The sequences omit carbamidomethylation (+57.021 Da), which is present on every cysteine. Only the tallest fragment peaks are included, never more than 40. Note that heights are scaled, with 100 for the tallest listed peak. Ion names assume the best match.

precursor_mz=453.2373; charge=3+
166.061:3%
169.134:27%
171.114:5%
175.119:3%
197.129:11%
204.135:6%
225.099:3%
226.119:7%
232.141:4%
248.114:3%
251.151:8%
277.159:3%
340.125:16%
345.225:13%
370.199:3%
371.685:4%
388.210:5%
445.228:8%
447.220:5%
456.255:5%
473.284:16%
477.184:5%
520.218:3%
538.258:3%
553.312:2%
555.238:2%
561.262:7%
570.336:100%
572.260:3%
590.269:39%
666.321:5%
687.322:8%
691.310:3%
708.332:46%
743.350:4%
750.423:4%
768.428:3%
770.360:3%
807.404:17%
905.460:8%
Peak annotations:
* 171.11 = int(IG)
* 175.12 = y1
* 225.10 = int(HS)
* 226.12 = int(PQ)
* 232.14 = y2
* 251.15 = b2
* 277.16 = y5-NH3++
* 340.13 = int(HSD)
* 345.23 = y3
* 370.20 = b3-H2O
* 388.21 = b3
* 456.26 = y4-NH3
* 473.28 = y4
* 477.18 = int(HHSD)
* 553.31 = y5-NH3
* 570.34 = y5
* 572.26 = b5-H2O
* 590.27 = b5
* 687.32 = b6
* 750.42 = y7-H2O
* 770.36 = b7-H2O
Best hit: LHHSDPTPQIGR (0.99)
Mods: none
Theoretical neutral mass: 1356.6898 Da
Mass error: +0.2 ppm
Backbone bonds with an ion: 9 of 11
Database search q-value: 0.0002
Residues whose order the peaks leave open: L1-H2, S4-D5

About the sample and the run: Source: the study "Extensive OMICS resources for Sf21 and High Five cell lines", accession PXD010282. Organisms in this study: Spodoptera frugiperda and Trichoplusia ni. Experimental condition: strain: High Five; material: cells; extract: tryptic peptides, high pH reversed-phase prefractionated; method: MaxQuant Andromeda peak list, HCD FTMS. Enzyme: trypsin. The software merged each recognised isotope cluster into one peak at charge 1.